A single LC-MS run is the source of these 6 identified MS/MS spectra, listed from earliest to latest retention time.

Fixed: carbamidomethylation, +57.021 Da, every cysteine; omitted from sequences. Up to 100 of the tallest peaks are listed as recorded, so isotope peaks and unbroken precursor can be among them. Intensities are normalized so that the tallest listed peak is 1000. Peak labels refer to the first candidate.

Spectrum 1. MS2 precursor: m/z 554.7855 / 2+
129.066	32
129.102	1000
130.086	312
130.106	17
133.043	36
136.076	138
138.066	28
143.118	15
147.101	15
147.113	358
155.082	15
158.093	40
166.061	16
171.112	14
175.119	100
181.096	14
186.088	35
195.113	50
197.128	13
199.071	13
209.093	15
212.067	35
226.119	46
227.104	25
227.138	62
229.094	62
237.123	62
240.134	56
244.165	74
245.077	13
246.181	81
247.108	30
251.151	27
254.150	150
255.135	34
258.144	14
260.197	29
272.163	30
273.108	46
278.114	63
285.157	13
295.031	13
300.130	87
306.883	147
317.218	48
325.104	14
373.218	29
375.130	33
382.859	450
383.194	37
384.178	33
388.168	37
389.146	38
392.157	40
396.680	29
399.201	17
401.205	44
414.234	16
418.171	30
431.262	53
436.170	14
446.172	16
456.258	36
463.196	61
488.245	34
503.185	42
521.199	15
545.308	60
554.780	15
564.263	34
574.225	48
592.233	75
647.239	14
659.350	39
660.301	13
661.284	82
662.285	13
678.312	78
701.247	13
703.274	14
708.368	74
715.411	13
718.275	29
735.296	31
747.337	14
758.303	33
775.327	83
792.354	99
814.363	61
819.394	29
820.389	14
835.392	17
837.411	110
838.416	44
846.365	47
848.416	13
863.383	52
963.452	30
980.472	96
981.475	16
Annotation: 129.102 -> y1-H2O; 130.086 -> y1-NH3; 130.106 -> y1-H2O 13C; 136.076 -> Y immonium; 147.113 -> y1; 244.165 -> a2; 246.181 -> y2; 254.150 -> b2-H2O; 255.135 -> b2-NH3; 272.163 -> b2; 285.157 -> int NAV; 300.130 -> int NNA; 317.218 -> y3; 383.194 -> b3-H2O; 384.178 -> b3-NH3; 388.168 -> b6-NH3++; 392.157 -> int YNN; 396.680 -> b6++; 399.201 -> int NNAV; 401.205 -> b3; 414.234 -> y4-NH3; 431.262 -> y4; 436.170 -> int E[Methyl]EY; 463.196 -> int YNNA; 521.199 -> int EYNN; 545.308 -> y5; 564.263 -> b4; 660.301 -> b5-H2O; 661.284 -> b5-NH3; 662.285 -> b5-NH3 13C; 678.312 -> b5; 708.368 -> y6; 775.327 -> b6-NH3; 792.354 -> b6; 819.394 -> y7-H2O; 835.392 -> a7; 837.411 -> y7; 838.416 -> y7 13C; 846.365 -> b7-NH3; 863.383 -> b7; 963.452 -> y8-NH3; 980.472 -> y8; 981.475 -> y8 13C
Proposed sequence: KE[Methyl]EYNNAVK (90%)
Backbone bonds with an ion: 8 of 8; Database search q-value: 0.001; Neutral mass: 1107.556 Da

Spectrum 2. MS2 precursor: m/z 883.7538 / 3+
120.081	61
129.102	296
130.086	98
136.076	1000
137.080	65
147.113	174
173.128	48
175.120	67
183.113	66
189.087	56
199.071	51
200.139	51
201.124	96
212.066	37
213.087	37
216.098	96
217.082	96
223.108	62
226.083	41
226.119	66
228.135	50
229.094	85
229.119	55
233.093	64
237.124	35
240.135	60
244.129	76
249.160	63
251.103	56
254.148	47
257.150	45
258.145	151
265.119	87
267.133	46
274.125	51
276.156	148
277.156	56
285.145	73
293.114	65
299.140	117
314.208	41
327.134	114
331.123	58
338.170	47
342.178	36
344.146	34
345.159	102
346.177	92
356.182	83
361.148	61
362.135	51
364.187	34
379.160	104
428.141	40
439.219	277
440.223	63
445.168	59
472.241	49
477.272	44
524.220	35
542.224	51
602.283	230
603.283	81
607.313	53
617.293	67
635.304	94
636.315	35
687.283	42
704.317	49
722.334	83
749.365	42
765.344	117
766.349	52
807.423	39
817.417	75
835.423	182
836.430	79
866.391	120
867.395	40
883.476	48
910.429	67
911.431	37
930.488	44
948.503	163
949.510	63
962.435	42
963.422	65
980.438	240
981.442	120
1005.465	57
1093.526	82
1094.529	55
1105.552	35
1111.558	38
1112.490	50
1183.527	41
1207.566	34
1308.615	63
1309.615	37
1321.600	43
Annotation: 129.102 -> y1-H2O; 130.086 -> y1-NH3; 136.076 -> Y immonium; 137.080 -> Y immonium 13C; 147.113 -> y1; 189.087 -> int SE-CO; 199.071 -> int SE-H2O; 200.139 -> int NI-CO; 201.124 -> a2; 216.098 -> int NT; 217.082 -> int SE; 223.108 -> int YS-CO; 228.135 -> int NI; 229.094 -> int NN; 229.119 -> b2; 233.093 -> int YS-H2O; 237.124 -> int TY-CO; 244.129 -> int DK; 249.160 -> int LY-CO; 251.103 -> int YS; 258.145 -> y2-H2O; 265.119 -> int TY; 276.156 -> y2; 277.156 -> int LY; 293.114 -> int YE; 299.140 -> int YY-CO; 314.208 -> int SLL; 327.134 -> int YY; 331.123 -> int SEN; 342.178 -> int NNI; 344.146 -> b3; 346.177 -> int YSL-H2O; 364.187 -> int YSL; 379.160 -> int NTY; 439.219 -> y3; 440.223 -> y3 13C; 445.168 -> int SENN; 472.241 -> b4; 477.272 -> int YSLL; 542.224 -> int NTYY; 602.283 -> y4; 603.283 -> y4 13C; 607.313 -> a5; 617.293 -> b5-H2O; 635.304 -> b5; 722.334 -> b6; 765.344 -> y5; 766.349 -> y5 13C; 807.423 -> a7; 817.417 -> b7-H2O; 835.423 -> b7; 836.430 -> b7 13C; 866.391 -> y6; 867.395 -> y6 13C; 930.488 -> b8-H2O; 948.503 -> b8; 949.510 -> b8 13C; 962.435 -> y7-H2O; 980.438 -> y7; 981.442 -> y7 13C; 1093.526 -> y8; 1094.529 -> y8 13C; 1111.558 -> b9; 1207.566 -> y9; 1321.600 -> y10
Proposed sequence: LDDKYSLLYSENNINTYYYEK via the M+1 peak (99%)
Backbone bonds with an ion: 18 of 20; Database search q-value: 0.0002; Neutral mass: 2648.240 Da (M+1 peak)

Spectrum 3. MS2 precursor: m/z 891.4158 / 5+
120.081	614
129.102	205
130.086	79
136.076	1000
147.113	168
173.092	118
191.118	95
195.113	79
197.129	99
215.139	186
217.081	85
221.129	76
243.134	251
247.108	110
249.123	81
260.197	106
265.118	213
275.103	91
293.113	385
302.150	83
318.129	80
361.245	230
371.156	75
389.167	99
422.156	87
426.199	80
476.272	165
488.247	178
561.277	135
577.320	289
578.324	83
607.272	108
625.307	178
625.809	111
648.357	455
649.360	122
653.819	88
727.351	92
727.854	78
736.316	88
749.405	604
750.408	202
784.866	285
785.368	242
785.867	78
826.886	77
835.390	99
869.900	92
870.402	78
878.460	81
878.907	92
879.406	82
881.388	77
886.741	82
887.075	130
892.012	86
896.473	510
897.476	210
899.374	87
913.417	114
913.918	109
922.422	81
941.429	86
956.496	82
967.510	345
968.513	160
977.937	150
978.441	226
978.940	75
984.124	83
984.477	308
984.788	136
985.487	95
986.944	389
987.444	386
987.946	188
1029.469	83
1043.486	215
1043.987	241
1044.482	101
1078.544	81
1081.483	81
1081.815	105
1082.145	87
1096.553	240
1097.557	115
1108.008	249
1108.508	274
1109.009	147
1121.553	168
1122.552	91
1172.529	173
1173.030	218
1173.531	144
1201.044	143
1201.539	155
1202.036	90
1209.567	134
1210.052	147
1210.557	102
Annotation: 120.081 -> F immonium; 129.102 -> y1-H2O; 130.086 -> y1-NH3; 136.076 -> Y immonium; 147.113 -> y1; 173.092 -> int TA; 197.129 -> int TL-H2O; 215.139 -> int TL; 217.081 -> int DT; 221.129 -> int FT-CO; 243.134 -> int EL; 249.123 -> int FT; 260.197 -> y2; 265.118 -> int EY-CO; 275.103 -> int EY-H2O; 293.113 -> int EY; 318.129 -> int TDT; 361.245 -> y3; 389.167 -> int TATD; 422.156 -> int EYE; 476.272 -> y4; 488.247 -> b4; 561.277 -> b10++; 577.320 -> y5; 578.324 -> y5 13C; 625.307 -> b11++; 625.809 -> b11++ 13C; 648.357 -> y6; 649.360 -> y6 13C; 653.819 -> b12++; 727.351 -> b13++; 727.854 -> b13++ 13C; 749.405 -> y7; 750.408 -> y7 13C; 784.866 -> b14++; 785.368 -> b14++ 13C; 785.867 -> b14++ 13C2; 835.390 -> b15++; 869.900 -> b16-H2O++; 870.402 -> b16-H2O++ 13C; 878.460 -> y8-H2O; 878.907 -> b16++; 879.406 -> b16++ 13C; 886.741 -> b24+++; 887.075 -> b24+++ 13C; 896.473 -> y8; 897.476 -> y8 13C; 913.417 -> b17-H2O++; 913.918 -> b17-H2O++ 13C; 922.422 -> b17++; 967.510 -> y9; 968.513 -> y9 13C; 977.937 -> b18-H2O++; 978.441 -> b18-H2O++ 13C; 978.940 -> b18-H2O++ 13C2; 986.944 -> b18++; 987.444 -> b18++ 13C; 987.946 -> b18++ 13C2; 1043.486 -> b19++; 1043.987 -> b19++ 13C; 1044.482 -> b19++ 13C2; 1078.544 -> y10-H2O; 1081.483 -> b28+++; 1081.815 -> b28+++ 13C; 1082.145 -> b28+++ 13C2; 1096.553 -> y10; 1097.557 -> y10 13C; 1108.008 -> b20++; 1108.508 -> b20++ 13C; 1109.009 -> b20++ 13C2; 1121.553 -> b10; 1122.552 -> b10 13C; 1172.529 -> b21++; 1173.030 -> b21++ 13C; 1173.531 -> b21++ 13C2; 1201.044 -> b22++; 1201.539 -> b22++ 13C; 1202.036 -> b22++ 13C2
Proposed sequence: TETRPGWGVHQGFDTSSELEEGKEYEYEIEAFTATDTLK via the M+2 peak (99%)
Backbone bonds with an ion: 26 of 38; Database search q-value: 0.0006; Neutral mass: 4452.043 Da (M+2 peak)

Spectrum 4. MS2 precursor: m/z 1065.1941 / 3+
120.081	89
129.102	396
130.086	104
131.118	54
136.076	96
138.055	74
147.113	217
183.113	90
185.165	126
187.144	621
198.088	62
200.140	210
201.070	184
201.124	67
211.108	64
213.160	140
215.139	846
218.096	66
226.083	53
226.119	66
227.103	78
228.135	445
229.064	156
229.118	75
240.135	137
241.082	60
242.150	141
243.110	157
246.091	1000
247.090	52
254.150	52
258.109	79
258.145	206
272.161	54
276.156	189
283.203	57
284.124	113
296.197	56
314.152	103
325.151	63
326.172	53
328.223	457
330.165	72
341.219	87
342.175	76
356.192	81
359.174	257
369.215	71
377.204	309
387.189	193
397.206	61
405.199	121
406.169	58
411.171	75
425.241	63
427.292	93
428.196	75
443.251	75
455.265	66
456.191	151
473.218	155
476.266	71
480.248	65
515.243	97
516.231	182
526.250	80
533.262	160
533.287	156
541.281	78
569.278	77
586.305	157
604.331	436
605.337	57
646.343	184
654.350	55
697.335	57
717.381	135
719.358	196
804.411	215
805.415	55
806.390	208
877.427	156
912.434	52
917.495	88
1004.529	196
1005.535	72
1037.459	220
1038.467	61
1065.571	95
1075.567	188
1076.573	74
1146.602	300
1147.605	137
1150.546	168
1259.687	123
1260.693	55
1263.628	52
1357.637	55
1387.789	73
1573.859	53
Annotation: 129.102 -> y1-H2O; 130.086 -> y1-NH3; 136.076 -> Y immonium; 147.113 -> y1; 218.096 -> a2; 229.064 -> b2-NH3; 246.091 -> b2; 254.150 -> int ASL-H2O; 258.145 -> y2-H2O; 272.161 -> int ASL; 276.156 -> y2; 341.219 -> int LNL; 342.175 -> int NLN; 356.192 -> int NLQ; 359.174 -> b3; 387.189 -> y3-H2O; 405.199 -> y3; 455.265 -> int NLNL; 456.191 -> b4-NH3; 473.218 -> b4; 515.243 -> y4-H2O; 516.231 -> y4-NH3; 533.262 -> y4; 569.278 -> b5-NH3; 586.305 -> b5; 646.343 -> y5; 697.335 -> b6-NH3; 717.381 -> y6; 804.411 -> y7; 805.415 -> y7 13C; 877.427 -> b7; 917.495 -> y8; 1004.529 -> y9; 1005.535 -> y9 13C; 1075.567 -> y10; 1076.573 -> y10 13C; 1146.602 -> y11; 1147.605 -> y11 13C; 1259.687 -> y12; 1260.693 -> y12 13C; 1387.789 -> y13; 1573.859 -> y15
Proposed sequence: MNLNLQYNQNQEEADKIAASLSALQEEK via the M+1 peak (95%)
Backbone bonds with an ion: 19 of 27; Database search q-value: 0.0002; Neutral mass: 3192.560 Da (M+1 peak)

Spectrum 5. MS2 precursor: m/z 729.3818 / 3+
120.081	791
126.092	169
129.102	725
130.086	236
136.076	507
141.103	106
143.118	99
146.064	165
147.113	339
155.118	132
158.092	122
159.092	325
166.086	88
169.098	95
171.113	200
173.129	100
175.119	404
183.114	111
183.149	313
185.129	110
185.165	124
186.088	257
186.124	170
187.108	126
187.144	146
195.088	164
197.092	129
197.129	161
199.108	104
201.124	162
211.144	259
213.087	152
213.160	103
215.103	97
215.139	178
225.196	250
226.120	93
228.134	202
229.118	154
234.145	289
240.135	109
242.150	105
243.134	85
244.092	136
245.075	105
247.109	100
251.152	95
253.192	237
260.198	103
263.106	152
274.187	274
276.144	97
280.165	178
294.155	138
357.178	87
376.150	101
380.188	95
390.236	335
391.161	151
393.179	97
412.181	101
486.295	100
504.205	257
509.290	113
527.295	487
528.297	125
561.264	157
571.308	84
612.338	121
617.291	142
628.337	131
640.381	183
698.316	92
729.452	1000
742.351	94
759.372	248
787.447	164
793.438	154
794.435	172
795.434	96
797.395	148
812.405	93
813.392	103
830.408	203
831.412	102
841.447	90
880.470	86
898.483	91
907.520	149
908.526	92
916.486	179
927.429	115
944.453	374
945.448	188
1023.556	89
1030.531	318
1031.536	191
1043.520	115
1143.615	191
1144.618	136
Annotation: 120.081 -> F immonium; 129.102 -> y1-H2O; 130.086 -> y1-NH3; 143.118 -> a1; 147.113 -> y1; 171.113 -> b1; 187.108 -> y4-NH3++; 234.145 -> y2; 242.150 -> b2; 294.155 -> int HGV; 357.178 -> int LNE; 380.188 -> b7++; 390.236 -> y4; 391.161 -> int NEF; 527.295 -> y5; 528.297 -> y5 13C; 571.308 -> b5; 628.337 -> b6; 640.381 -> y6; 742.351 -> b7-NH3; 759.372 -> b7; 787.447 -> y7; 812.405 -> b8-H2O; 830.408 -> b8; 831.412 -> b8 13C; 898.483 -> y8-H2O; 916.486 -> y8; 927.429 -> b9-NH3; 944.453 -> b9; 1030.531 -> y9; 1031.536 -> y9 13C; 1043.520 -> b10; 1143.615 -> y10; 1144.618 -> y10 13C
Proposed sequence: [Acetyl]-KATLDGMANVLNEFLHGVSK (85%)
Backbone bonds with an ion: 16 of 19; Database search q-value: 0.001; Neutral mass: 2185.124 Da

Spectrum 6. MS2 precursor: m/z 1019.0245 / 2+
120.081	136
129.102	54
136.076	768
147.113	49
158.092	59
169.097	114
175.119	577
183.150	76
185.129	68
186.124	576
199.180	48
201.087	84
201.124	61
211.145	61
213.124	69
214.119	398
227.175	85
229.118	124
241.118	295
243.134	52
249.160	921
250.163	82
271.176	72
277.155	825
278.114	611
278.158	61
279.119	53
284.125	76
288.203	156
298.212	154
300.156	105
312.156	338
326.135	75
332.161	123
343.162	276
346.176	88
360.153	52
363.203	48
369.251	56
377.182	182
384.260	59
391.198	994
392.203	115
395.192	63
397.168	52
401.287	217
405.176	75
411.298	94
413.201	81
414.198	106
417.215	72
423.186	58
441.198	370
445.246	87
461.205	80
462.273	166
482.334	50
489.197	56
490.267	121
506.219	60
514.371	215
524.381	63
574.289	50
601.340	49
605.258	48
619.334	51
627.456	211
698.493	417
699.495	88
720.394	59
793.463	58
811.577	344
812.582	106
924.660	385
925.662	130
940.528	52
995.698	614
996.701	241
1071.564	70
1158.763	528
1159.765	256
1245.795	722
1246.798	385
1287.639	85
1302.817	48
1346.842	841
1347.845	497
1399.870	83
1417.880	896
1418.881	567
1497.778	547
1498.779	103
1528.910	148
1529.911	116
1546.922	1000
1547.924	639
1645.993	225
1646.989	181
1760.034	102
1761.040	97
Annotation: 120.081 -> F immonium; 158.092 -> y1-NH3; 175.119 -> y1; 213.124 -> a2; 241.118 -> b2; 271.176 -> y2-NH3; 288.203 -> y2; 312.156 -> b3; 384.260 -> y3-NH3; 401.287 -> y3; 413.201 -> a4; 423.186 -> b4-H2O; 441.198 -> b4; 793.463 -> y7; 940.528 -> y8; 1071.564 -> y9; 1287.639 -> y11; 1497.778 -> y13; 1498.779 -> y13 13C
Proposed sequence: [Delta:H(2)C(2)]-VDAEVPLSEMFGFSTILR (90%)
Backbone bonds with an ion: 11 of 17; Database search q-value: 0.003; Neutral mass: 2036.034 Da

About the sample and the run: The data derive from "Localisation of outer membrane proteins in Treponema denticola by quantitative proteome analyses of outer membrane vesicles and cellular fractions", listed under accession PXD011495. The sample analysed here came from Treponema denticola ATCC 35405. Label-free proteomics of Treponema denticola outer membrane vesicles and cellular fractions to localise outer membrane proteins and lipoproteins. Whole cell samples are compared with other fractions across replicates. Recorded for this sample: strain: ATCC 35405. Proteins were subjected to digestion with trypsin. Precursors were fragmented using HCD; instrument: Q Exactive.